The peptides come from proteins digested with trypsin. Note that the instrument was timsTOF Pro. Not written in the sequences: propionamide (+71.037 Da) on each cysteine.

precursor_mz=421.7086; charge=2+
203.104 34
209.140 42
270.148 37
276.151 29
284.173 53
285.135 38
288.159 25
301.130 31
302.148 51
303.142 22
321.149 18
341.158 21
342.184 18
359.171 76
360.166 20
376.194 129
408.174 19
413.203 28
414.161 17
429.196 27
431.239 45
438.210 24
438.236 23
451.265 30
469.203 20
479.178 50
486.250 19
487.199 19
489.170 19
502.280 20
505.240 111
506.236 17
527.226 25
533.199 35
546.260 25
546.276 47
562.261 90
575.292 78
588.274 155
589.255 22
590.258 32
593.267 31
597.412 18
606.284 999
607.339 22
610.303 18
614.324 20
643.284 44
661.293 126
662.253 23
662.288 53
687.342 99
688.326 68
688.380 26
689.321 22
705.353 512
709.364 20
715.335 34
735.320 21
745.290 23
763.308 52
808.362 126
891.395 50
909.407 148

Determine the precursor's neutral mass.
Mass (neutral) 841.403 Da, computed as (m/z − 1.00728) × 2.

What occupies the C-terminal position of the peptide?
Arginine [R].

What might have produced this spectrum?
HVTEGSGR [0.99]

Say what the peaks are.
376.194 is y4 | 505.240 is y5 +E | 606.284 is y6 +T | 705.353 is y7 +V | 302.148 is y3-17 | 359.171 is y4-17 | 588.274 is y6-18 | 589.255 is y6-17 | 687.342 is y7-18 | 688.326 is y7-17 | 506.236 is b5-18 | 593.267 is b6-18 | 209.140 is a2 | 413.203 is parent-17^2

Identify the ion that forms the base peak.
The ion y6 gives the peak at m/z 606.284; it corresponds to the last 6 residues (TEGSGR), charge 1+.